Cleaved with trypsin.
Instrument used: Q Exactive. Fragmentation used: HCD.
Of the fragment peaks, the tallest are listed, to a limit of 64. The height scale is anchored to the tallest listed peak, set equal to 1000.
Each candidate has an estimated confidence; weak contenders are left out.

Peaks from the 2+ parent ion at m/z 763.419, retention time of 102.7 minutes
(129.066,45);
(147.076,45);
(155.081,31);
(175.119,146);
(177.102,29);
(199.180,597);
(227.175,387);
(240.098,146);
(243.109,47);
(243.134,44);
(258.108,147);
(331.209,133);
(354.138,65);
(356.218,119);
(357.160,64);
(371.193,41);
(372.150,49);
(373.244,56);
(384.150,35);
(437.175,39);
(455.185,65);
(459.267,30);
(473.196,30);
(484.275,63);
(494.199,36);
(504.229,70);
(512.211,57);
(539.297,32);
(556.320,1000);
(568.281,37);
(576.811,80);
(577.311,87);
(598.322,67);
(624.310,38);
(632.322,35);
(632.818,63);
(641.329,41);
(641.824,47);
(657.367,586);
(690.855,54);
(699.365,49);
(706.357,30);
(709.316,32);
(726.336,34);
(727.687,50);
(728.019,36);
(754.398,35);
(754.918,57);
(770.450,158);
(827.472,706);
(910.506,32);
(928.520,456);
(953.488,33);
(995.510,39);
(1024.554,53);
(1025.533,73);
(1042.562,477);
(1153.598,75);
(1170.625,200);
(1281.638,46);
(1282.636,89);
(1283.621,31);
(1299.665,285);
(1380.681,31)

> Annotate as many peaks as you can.
- 175.119: y1
- 199.180: a2
- 227.175: b2
- 240.098: int EQ-H2O
- 243.109: int QN
- 243.134: int IE
- 258.108: int EQ
- 331.209: y3
- 354.138: int EQN-H2O
- 356.218: b3
- 371.193: int IEQ
- 372.150: int EQN
- 459.267: y4
- 473.196: int EQNT
- 484.275: b4
- 539.297: y5-NH3
- 556.320: y5
- 576.811: y11-H2O^2+
- 577.311: y11-H2O^2+ isotope
- 598.322: b5
- 641.329: y12-H2O^2+
- 641.824: y12-NH3^2+
- 657.367: y6
- 699.365: b6
- 770.450: y7
- 827.472: y8
- 910.506: y9-H2O
- 928.520: y9
- 953.488: b9-NH3
- 1024.554: y10-H2O
- 1025.533: y10-NH3
- 1042.562: y10
- 1153.598: y11-NH3
- 1170.625: y11
- 1282.636: y12-NH3
- 1299.665: y12

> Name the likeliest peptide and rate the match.
  LIEQNTGLTPQGVR (0.99)

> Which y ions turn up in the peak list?
y1, y3, y4, y5, y6, y7, y8, y9, y10, y11 and y12.